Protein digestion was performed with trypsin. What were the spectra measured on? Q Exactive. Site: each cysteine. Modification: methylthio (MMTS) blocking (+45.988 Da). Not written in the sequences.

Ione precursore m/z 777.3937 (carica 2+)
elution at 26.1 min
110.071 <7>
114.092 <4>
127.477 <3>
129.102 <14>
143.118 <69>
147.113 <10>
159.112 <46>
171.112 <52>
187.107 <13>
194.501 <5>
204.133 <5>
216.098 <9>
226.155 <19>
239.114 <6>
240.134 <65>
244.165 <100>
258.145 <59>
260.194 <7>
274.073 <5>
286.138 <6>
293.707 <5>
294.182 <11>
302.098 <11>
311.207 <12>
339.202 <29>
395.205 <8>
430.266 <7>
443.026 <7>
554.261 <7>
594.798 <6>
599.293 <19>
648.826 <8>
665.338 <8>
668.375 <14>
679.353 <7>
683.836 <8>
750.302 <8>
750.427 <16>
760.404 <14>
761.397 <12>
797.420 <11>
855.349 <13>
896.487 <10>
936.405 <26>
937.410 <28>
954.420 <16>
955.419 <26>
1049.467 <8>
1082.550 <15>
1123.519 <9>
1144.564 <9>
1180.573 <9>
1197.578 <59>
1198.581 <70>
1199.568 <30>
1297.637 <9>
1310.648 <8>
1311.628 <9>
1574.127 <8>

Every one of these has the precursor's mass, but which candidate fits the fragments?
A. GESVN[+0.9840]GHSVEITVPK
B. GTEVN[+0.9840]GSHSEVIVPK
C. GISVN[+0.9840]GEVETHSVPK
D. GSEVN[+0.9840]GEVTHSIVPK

The answer is C. Ion matches (b and y): 3 for A, 3 for B, 12 for C and 3 for D.

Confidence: high
Ion assignments: 110.071 immonium H, 129.102 y(1)-H2O, 143.118 a(2), 147.113 y(1), 159.112 internal SV-CO, 171.112 b(2), 187.107 internal SV, 226.155 y(2)-H2O, 239.114 internal TH, 240.134 b(3)-H2O, 244.165 y(2), 258.145 b(3), 286.138 internal GEV, 302.098 internal N[+0.9840]GE, 339.202 b(4)-H2O, 430.266 y(4), 599.293 y(11)^2, 648.826 y(12)^2, 668.375 y(6), 683.836 y(13)-NH3^2, 797.420 y(7), 896.487 y(8), 1082.550 y(10), 1197.578 y(11), 1198.581 y(11)+i